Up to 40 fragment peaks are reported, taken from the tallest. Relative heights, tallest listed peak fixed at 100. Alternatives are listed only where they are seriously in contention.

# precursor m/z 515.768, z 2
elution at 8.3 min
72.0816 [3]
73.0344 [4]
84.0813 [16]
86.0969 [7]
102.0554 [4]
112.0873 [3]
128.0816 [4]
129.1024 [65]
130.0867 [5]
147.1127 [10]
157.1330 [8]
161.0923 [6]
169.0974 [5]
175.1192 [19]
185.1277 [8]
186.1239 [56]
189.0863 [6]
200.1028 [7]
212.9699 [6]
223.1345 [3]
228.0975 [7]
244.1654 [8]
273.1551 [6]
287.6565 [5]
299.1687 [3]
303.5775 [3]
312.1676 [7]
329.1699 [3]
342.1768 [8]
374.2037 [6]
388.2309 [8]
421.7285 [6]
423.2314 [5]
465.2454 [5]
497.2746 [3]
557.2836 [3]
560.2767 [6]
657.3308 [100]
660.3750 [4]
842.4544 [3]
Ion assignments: 72.0816 -> imm. V | 84.0813 -> imm. K-17 | 112.0873 -> imm. R-17 | 161.0923 -> a(2) | 175.1192 -> y(1) | 186.1239 -> int(GK) | 189.0863 -> b(2) | 228.0975 -> b(3)-18 | 273.1551 -> int(SGK) | 329.1699 -> y(6)^2 | 374.2037 -> b(4) | 388.2309 -> y(3) | 421.7285 -> y(8)^2 | 465.2454 -> y(9)^2 | 560.2767 -> y(5) | 657.3308 -> y(6) | 842.4544 -> y(8)
Best match: TSGKPGDNVR
Estimated confidence: confident
Mods: none; Formula: C41H71N15O16; Matched intensity: 58%; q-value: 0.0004; Source protein: Succinyl-CoA:3-ketoacid-coenzyme A transferase (OXCT1, A0A3Q1LIX4); Location: 293-302; Organism: Bos taurus; Measured neutral mass: 1029.521 Da; Order not fixed by the main ion series: G3-K4, G6-D7, N8-V9

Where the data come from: The biological material was derived from Bos taurus. Experimental condition: strain: German Holstein; material: kidney cortex and medulla; medium: total mixed ration, 15% crude protein. The enzyme used for digestion was trypsin. Note that the instrument was Q Exactive HF.